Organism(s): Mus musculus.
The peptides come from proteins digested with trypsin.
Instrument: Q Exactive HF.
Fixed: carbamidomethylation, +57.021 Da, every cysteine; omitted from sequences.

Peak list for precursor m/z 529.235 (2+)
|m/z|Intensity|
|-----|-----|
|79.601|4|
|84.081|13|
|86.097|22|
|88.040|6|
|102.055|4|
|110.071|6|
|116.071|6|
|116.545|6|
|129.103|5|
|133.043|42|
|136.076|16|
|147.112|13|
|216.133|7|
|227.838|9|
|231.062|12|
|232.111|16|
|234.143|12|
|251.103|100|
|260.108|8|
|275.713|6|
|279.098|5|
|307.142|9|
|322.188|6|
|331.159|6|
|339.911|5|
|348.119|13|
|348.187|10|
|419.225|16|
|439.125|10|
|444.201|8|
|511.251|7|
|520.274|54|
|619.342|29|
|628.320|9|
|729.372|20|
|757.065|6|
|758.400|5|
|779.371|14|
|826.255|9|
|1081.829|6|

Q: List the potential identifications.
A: {"DYCVTANSK": "99%"}

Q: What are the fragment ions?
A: 251.103: a2; 520.274: y5; 133.043: imm. C(cam); 619.342: y6; 136.076: imm. Y; 232.111: internal-CV-CO; 419.225: y4; 779.371: y7; 147.112: y1; 84.081: imm. K-NH3; 234.143: y2; 439.125: b3; 348.187: y3; 260.108: internal-CV; 216.133: y2-H2O; 88.040: a1; 331.159: y3-NH3; 279.098: b2; 129.103: y1-H2O

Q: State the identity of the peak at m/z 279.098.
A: m/z 279.098 = b2; the first 2 residues (DY), charge 1+.